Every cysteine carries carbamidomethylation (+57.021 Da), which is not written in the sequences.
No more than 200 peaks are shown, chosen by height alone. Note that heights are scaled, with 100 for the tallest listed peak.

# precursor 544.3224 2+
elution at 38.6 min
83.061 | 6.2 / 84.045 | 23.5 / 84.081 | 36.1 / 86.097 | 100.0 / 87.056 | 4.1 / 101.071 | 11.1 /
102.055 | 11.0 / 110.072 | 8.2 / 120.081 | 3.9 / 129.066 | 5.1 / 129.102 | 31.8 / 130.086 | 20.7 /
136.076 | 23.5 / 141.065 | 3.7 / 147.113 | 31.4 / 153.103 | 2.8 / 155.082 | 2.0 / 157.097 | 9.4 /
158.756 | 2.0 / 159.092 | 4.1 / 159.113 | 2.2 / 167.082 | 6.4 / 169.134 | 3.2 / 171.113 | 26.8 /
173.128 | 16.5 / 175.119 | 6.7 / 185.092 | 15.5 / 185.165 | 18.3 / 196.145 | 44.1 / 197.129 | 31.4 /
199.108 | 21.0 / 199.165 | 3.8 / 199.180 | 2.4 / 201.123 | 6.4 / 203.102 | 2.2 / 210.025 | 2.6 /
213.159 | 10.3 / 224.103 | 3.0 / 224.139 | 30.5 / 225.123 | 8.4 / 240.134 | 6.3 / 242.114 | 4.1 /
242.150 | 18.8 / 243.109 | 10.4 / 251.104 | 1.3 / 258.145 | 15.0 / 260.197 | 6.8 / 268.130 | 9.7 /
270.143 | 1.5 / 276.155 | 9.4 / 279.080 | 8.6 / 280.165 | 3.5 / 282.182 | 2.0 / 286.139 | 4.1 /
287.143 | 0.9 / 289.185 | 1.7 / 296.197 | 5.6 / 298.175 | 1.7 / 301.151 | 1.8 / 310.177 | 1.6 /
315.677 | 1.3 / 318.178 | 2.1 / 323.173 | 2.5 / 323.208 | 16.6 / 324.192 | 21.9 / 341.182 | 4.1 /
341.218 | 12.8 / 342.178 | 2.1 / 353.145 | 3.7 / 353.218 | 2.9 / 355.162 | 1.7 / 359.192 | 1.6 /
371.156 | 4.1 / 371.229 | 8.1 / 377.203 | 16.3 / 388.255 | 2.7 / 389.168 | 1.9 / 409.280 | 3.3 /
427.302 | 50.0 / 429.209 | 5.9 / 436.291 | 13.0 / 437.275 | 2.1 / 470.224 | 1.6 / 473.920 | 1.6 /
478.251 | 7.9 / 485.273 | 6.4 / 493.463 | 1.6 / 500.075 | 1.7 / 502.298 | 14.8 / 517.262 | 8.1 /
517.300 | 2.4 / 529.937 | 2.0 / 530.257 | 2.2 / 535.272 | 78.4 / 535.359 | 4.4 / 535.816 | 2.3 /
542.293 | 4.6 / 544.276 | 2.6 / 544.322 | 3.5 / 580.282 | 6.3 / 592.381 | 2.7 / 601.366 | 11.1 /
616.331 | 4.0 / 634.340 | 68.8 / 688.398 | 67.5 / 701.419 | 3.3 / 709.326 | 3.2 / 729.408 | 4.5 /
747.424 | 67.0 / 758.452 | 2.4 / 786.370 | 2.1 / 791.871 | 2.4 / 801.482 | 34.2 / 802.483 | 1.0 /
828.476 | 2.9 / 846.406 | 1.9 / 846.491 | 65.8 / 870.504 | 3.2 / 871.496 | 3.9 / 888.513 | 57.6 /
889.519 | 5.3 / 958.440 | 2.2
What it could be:
* QLVLVGTTEK (prob. 0.99)
Modifications: none | Chemical formula: C48H86N12O16 | Theoretical neutral mass: 1086.6285 Da | Mass error: +1.6 ppm | Share of listed intensity explained: 56% | Cleavages seen: 8 of 9 | From protein: Hemicentin-1 (A0A5K4FDL1) | Position in protein: 949-958 | Observed mass: 1086.630 Da | Order taken from the database: Q1-L2
Fragment matches:
147.113 → y1
276.155 → y2
377.203 → y3
478.251 → y4
535.272 → y5
634.340 → y6
747.424 → y7
846.491 → y8
242.150 → b2
341.218 → b3
129.102 → y1-H2O
130.086 → y1-NH3
258.145 → y2-H2O
359.192 → y3-H2O
517.262 → y5-H2O
616.331 → y6-H2O
729.408 → y7-H2O
828.476 → y8-H2O
224.139 → b2-H2O
225.123 → b2-NH3
323.208 → b3-H2O
324.192 → b3-NH3
436.291 → b4-H2O
437.275 → b4-NH3
535.359 → b5-H2O
592.381 → b6-H2O
101.071 → a1
544.322 → p²⁺
157.097 → internal VG
185.092 → internal TT-H2O
185.165 → internal LV-CO
203.102 → internal TT
213.159 → internal LV
371.229 → internal LVGT
389.168 → internal GTTE
84.045 → imm E-H2O
84.081 → imm K-NH3
86.097 → imm L/I
102.055 → imm E

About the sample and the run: Sampled organism(s): Schistosoma mansoni. The sample: material: esophageal fragment; time: adult, 45 days after mouse infection. The protein sample was treated with trypsin for digestion.